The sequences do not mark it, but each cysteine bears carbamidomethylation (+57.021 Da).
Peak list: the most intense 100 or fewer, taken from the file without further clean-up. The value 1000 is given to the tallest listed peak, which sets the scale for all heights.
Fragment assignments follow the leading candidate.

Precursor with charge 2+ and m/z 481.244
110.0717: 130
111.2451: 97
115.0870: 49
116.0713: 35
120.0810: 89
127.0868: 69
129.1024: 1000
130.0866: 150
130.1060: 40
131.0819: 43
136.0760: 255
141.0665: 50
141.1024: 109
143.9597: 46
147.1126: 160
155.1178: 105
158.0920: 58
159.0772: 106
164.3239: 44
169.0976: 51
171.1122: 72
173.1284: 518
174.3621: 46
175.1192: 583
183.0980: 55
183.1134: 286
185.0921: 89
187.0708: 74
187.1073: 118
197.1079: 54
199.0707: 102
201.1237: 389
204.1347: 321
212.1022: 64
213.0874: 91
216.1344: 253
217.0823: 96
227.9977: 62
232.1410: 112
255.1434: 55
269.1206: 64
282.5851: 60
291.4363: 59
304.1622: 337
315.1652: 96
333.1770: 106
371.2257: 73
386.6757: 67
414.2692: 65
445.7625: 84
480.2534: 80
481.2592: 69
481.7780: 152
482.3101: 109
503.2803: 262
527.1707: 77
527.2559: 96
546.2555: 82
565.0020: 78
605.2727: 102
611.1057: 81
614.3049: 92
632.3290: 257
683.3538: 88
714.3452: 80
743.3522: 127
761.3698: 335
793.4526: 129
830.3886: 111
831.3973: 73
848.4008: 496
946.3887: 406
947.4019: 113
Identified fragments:
y1 +K	147.1126
y2 +G	204.1347
y3 +E	333.1770
y5 +GL	503.2803
y6 +E	632.3290
y7 +E	761.3698
y8 +S	848.4008
b2 +LS	201.1237
y1-H2O	129.1024
y1-NH3	130.0866
y2-NH3	187.1073
y3-H2O	315.1652
y7-H2O	743.3522
y8-H2O	830.3886
b2-H2O	183.1134
a2	173.1284
y1-H2O+i	130.1060
y8-H2O+i	831.3973
Top hit: LSEEGLEGK (near certain, 99%)
Calculated mass: 960.4764 Da
Matched intensity: 46%
Backbone bonds with an ion: 7 of 8
Protein match: Protein PRR14L (PRR14L, Q5THK1)
Position in protein: 898-906
Observed mass: 960.473 Da
Order not shown by the fragments: G5-L6

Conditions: The sample was obtained from Homo sapiens. Cleavage enzyme: trypsin. For these spectra the fragmentation method was HCD.